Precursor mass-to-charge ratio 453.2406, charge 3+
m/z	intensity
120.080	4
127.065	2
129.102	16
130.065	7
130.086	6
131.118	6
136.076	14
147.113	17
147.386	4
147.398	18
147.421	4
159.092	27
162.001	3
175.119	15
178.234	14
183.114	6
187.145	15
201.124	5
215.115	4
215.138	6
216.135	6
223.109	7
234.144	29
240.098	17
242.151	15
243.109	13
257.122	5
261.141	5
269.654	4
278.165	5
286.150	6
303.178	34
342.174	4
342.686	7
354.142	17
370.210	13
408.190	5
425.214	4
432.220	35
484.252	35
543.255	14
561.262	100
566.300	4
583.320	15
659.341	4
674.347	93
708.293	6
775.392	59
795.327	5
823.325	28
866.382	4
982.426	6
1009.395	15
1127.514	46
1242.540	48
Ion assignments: [(175.119, "y1 +R"), (303.178, "y2 +Q"), (432.220, "y3 +E"), (561.262, "y4 +E"), (674.347, "y5 +L"), (775.392, "y6 +T"), (242.151, "b2 +LQ"), (370.210, "b3 +Q"), (484.252, "b4 +N"), (583.320, "b5 +V"), (286.150, "y2-17"), (543.255, "y4-18"), (183.114, "VT-18 internal"), (187.145, "TL-28 internal"), (201.124, "VT internal"), (215.115, "QN-28 internal"), (215.138, "TL internal"), (243.109, "QN internal"), (257.122, "QQ internal")]
Rank 1: LQQNVTLEEQR
Certainty: near certain, 99%
Alternative assignments: none in contention
Formula: C56H96N18O21
Calculated mass: 1356.6997 Da
Observed mass: 1356.700 Da

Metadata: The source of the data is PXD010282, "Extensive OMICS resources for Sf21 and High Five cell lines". The study's record names Spodoptera frugiperda and Trichoplusia ni. Proteins were cut into peptides with trypsin. The peak lists were processed by MaxQuant, which moves fragments of known charge to their 1+ m/z.